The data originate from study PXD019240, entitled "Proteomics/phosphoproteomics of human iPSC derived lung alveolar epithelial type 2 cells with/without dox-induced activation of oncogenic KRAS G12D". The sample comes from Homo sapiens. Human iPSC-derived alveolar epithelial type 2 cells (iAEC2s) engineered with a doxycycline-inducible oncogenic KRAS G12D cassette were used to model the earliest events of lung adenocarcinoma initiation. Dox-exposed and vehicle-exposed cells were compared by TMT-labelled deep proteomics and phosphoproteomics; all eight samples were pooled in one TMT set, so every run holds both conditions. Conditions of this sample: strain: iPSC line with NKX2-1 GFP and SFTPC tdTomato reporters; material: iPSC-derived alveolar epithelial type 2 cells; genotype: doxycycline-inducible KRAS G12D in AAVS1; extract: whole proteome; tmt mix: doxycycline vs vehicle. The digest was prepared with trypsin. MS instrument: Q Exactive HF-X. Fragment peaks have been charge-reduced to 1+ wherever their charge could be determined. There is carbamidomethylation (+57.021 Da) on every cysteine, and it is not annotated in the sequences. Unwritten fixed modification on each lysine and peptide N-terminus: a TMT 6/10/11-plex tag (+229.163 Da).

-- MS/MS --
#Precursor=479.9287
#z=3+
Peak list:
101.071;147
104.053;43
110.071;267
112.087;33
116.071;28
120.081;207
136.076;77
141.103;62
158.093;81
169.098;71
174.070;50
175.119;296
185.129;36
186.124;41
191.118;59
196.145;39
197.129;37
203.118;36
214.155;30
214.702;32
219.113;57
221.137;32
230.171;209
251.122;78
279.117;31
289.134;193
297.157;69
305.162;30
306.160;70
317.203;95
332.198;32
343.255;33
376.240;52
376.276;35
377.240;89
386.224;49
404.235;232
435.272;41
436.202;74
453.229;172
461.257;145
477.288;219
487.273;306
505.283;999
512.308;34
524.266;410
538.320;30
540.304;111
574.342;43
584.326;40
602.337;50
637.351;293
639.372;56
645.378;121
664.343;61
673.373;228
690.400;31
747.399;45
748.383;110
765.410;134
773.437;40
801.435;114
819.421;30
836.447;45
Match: SSTPAQLAFMR
Confidence: high, 99%
Modified residues: only the fixed ones; Theoretical neutral mass: 1436.7649 Da; Mass error: -0.4 ppm; Cleavages seen: 10 of 10; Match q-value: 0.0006; Source protein: Host cell factor 1 (HCFC1, P51610); Position in protein: 1940-1950
Ion assignments:
- 175.12: y1 +R
- 306.16: y2 +M
- 453.23: y3 +F
- 524.27: y4 +A
- 637.35: y5 +L
- 765.41: y6 +Q
- 836.45: y7 +A
- 317.20: b1 +S
- 404.24: b2 +S
- 505.28: b3 +T
- 602.34: b4 +P
- 673.37: b5 +A
- 801.44: b6 +Q
- 158.09: y1-NH3
- 289.13: y2-NH3
- 436.20: y3-NH3
- 748.38: y6-NH3
- 819.42: y7-NH3
- 386.22: b2-H2O
- 487.27: b3-H2O
- 584.33: b4-H2O
- 376.24: a2
- 477.29: a3
- 574.34: a4
- 645.38: a5
- 773.44: a6
- 141.10: internal PA-CO
- 169.10: internal PA
- 185.13: internal LA
- 191.12: internal AF-CO
- 219.11: internal AF
- 251.12: internal FM-CO
- 279.12: internal FM
- 297.16: internal PAQ
- 332.20: internal LAF
- 101.07: Q immonium
- 104.05: M immonium
- 112.09: R-NH3 immonium
- 120.08: F immonium
- 230.17: cleaved tag